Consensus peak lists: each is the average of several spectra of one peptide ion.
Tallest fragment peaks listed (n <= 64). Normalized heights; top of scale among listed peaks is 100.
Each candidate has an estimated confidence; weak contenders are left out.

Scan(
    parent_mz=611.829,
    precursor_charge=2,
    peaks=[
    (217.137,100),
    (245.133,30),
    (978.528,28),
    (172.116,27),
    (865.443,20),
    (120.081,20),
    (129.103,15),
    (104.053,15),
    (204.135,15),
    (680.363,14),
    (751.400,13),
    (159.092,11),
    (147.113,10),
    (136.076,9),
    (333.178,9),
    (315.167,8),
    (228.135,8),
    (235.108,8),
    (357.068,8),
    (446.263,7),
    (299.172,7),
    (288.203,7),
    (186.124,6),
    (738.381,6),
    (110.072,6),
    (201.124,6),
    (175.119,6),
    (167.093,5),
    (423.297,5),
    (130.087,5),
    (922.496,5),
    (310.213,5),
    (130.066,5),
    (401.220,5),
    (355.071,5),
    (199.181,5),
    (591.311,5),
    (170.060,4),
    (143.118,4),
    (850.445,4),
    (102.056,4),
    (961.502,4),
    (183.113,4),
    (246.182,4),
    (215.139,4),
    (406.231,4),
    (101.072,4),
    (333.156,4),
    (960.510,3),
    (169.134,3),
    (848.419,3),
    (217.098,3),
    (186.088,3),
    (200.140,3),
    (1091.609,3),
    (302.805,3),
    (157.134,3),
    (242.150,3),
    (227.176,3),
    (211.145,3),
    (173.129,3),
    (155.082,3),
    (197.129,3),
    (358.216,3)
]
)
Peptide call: MILNAFSLEGK, 0.99
Modified residues: none
Elemental formula: C55H91N13O16S
Calculated monoisotopic mass: 1221.6427 Da
Matched intensity: 70%
Cleavages seen: 9 of 10
Order taken from the database: F6-S7
Peaks accounted for: 217.137 (a2), 245.133 (b2), 978.528 (y9), 865.443 (y8), 120.081 (Imm-F), 129.103 (y1-H2O), 104.053 (Imm-M), 204.135 (y2), 680.363 (y6), 751.400 (y7), 147.113 (y1), 333.178 (y3), 315.167 (y3-H2O), 228.135 (internal LN), 235.108 (internal FS), 446.263 (y4), 299.172 (internal LNA), 186.124 (y2-H2O), 201.124 (internal SL), 130.087 (y1-NH3), 199.181 (internal IL-CO), 102.056 (Imm-E), 961.502 (y9-NH3), 183.113 (internal SL-H2O), 333.156 (internal NAF), 960.510 (y9-H2O), 848.419 (y8-NH3), 217.098 (internal FS-H2O), 186.088 (internal NA), 200.140 (internal LN-CO), 1091.609 (y10), 227.176 (internal IL), 173.129 (internal SL-CO), 358.216 (b3)

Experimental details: The sample was obtained from Escherichia coli. Fragmentation technique: HCD.